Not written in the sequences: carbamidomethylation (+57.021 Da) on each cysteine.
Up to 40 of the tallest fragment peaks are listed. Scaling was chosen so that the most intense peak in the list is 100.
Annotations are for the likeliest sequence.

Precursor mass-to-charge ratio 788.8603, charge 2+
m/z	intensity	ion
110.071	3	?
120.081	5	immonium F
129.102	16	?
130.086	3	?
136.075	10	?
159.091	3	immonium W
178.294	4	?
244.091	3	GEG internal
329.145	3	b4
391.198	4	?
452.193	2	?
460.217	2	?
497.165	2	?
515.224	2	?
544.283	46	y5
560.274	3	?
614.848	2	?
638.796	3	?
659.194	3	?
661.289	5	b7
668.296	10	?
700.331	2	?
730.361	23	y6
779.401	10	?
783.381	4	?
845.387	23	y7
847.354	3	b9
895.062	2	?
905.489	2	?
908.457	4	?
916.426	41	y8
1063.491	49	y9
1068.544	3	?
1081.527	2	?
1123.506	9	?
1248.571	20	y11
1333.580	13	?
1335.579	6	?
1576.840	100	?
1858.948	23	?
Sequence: AAGEGQFADWPQGSR (prob. 90%)
Calculated monoisotopic mass: 1575.7066 Da | Precursor error: -0.4 ppm | Share of listed intensity explained: 47% | Bond coverage: 6 of 14 | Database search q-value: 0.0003 | Observed mass: 1575.706 Da

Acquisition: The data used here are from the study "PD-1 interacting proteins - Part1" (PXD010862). Source organism: Mus musculus. Sample conditions: material: CD4+ effector T cells; extract: Strep-Tactin affinity purification of PD-1 complexes. Protease: trypsin. The instrument in this experiment was Orbitrap Fusion Lumos. The peak lists were processed by MaxQuant, which moves fragments of known charge to their 1+ m/z.